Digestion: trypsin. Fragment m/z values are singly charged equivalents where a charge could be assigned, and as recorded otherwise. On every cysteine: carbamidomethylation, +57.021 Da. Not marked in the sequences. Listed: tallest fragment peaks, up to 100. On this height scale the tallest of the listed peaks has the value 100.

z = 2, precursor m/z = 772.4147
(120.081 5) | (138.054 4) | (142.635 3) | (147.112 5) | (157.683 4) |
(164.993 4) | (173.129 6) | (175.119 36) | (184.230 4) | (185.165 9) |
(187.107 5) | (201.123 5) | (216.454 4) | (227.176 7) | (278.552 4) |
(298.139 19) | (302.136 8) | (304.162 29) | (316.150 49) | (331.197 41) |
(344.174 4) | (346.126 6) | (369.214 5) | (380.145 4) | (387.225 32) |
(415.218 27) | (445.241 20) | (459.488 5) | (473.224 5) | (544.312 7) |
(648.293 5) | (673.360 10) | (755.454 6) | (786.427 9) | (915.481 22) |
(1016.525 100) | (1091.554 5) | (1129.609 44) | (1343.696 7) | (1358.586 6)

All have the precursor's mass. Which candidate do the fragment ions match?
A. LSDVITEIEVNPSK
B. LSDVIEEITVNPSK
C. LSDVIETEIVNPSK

A; LSDVITEIEVNPSK.

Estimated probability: 0.99
Fragment annotation: y1 = 147.112, y3 = 331.197, y4 = 445.241, y5 = 544.312, y6 = 673.360, y7 = 786.427, y8 = 915.481, y9 = 1016.525, y10 = 1129.609, y12 = 1343.696, b2 = 201.123, b3 = 316.150, b4 = 415.218, b3-H2O = 298.139, a2 = 173.129, a4 = 387.225, int(SDV) = 302.136, int(TEIE) = 473.224